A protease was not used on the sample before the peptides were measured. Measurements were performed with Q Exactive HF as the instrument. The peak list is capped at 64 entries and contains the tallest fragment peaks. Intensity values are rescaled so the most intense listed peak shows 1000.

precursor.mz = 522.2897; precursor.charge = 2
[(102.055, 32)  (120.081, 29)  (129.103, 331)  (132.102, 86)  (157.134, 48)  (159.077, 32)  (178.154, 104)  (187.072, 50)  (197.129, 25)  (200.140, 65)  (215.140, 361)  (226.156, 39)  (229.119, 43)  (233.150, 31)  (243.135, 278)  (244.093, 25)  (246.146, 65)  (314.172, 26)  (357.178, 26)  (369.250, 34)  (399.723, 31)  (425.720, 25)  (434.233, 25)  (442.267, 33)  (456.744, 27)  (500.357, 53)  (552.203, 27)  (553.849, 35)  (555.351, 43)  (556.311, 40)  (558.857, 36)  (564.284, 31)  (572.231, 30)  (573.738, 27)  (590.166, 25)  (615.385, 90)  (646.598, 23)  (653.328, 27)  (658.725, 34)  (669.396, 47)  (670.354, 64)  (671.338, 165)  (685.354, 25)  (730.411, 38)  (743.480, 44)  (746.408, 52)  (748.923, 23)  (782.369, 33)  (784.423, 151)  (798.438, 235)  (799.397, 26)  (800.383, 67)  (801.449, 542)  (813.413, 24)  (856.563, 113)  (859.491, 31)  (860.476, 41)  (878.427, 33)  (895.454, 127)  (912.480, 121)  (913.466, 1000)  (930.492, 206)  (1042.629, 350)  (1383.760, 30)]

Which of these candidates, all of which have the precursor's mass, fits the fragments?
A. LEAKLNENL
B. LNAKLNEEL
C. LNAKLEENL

A, which is LEAKLNENL. Counting the matched b and y ions gives 14 for A, 4 for B and 8 for C.

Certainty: 0.99
Peak assignments: y1 at 132.102, y2 at 246.146, y6 at 730.411, y7 at 801.449, y8 at 930.492, b2 at 243.135, b3 at 314.172, b4 at 442.267, b5 at 555.351, b6 at 669.396, b7 at 798.438, b7^2+ at 399.723, b8 at 912.480, b8^2+ at 456.744, y2-NH3 at 229.119, y3-H2O at 357.178, y7-NH3 at 784.423, y8-NH3 at 913.466, b8-NH3 at 895.454, a2 at 215.140, AK internal at 200.140, NE internal at 244.093, Imm-E at 102.055